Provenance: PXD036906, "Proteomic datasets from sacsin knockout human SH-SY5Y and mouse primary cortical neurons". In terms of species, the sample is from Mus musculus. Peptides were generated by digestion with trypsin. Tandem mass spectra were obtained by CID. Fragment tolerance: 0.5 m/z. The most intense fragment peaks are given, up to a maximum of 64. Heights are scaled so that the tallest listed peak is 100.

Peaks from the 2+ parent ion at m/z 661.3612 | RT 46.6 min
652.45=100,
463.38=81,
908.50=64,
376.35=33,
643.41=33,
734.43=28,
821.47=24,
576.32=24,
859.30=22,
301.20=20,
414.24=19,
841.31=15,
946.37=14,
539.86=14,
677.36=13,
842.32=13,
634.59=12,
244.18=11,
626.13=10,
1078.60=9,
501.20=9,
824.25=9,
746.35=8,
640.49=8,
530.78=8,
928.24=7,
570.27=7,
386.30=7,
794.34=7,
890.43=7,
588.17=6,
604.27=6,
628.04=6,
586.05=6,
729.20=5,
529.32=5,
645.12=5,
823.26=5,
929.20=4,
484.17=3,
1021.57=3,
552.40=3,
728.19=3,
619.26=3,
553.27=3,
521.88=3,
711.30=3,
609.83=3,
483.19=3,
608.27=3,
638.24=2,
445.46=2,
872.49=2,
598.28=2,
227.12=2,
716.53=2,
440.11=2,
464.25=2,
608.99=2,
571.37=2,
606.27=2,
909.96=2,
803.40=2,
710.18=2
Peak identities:
- 376.35: y1
- 463.38: y2
- 576.32: y3
- 677.36: y4
- 734.43: y5
- 821.47: y6
- 908.50: y7
- 1021.57: y8
- 1078.60: y9
- 539.86: y9^2
- 604.27: y10^2
- 244.18: b2
- 301.20: b3
- 414.24: b4
- 501.20: b5
- 588.17: b6
- 645.12: b7
- 746.35: b8
- 859.30: b9
- 946.37: b10
- 716.53: y5-H2O
- 803.40: y6-H2O
- 890.43: y7-H2O
- 227.12: b2-NH3
- 483.19: b5-H2O
- 484.17: b5-NH3
- 570.27: b6-H2O
- 728.19: b8-H2O
- 729.20: b8-NH3
- 841.31: b9-H2O
- 386.30: a4
- 652.45: p-H2O^2
- 464.25: y2 iso1
- 571.37: b6-H2O iso1
Likeliest peptide: NEGLSSGTLSK(+229.16) [confident, 99%]
Chemical formula: C52[13C]4H97N14[15N]O21 | Calculated mass: 1320.7088 Da | Intensity explained: 77% | Backbone bonds with an ion: 10 of 10 | Protein: Triple functional domain protein (Trio, Q0KL02) | Protein's organism: Mus musculus | Precursor neutral mass: 1320.708 Da